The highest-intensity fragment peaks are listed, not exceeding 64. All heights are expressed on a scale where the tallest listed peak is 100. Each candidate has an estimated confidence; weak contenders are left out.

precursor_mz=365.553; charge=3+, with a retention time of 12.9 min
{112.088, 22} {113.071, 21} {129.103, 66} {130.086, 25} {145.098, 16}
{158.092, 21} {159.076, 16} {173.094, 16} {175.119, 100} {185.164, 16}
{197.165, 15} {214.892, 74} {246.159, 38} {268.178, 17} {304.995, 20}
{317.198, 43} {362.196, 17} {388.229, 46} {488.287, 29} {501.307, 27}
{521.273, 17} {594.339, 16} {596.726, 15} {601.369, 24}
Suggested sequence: KRPPDLAAAR - confident, 99%
Modified residues: none | Bond coverage: 5 of 9 | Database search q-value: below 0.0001 | Source protein: ESX-3 secretion system protein EccA3 (eccA3, P9WPI3) | Protein positions: 56-65 | Neutral mass: 1093.637 Da | Order not shown by the fragments: K1-D5
Assignments: 175.12 is y1+, 246.16 is y2+, 317.20 is y3+, 388.23 is y4+, 501.31 is y5+, 594.34 is b5+, 158.09 is y1-NH3+, 268.18 is b2-NH3+, 112.09 is imm R-NH3

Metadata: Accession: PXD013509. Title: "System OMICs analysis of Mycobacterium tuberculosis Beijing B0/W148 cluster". Sample species: Mycobacterium tuberculosis. Experimental condition: material: cells; medium: Middlebrook 7H9 with OADC; extract: whole-cell lysate, in-gel trypsin digest. Enzyme used for proteolysis: trypsin. Data were collected on Q Exactive.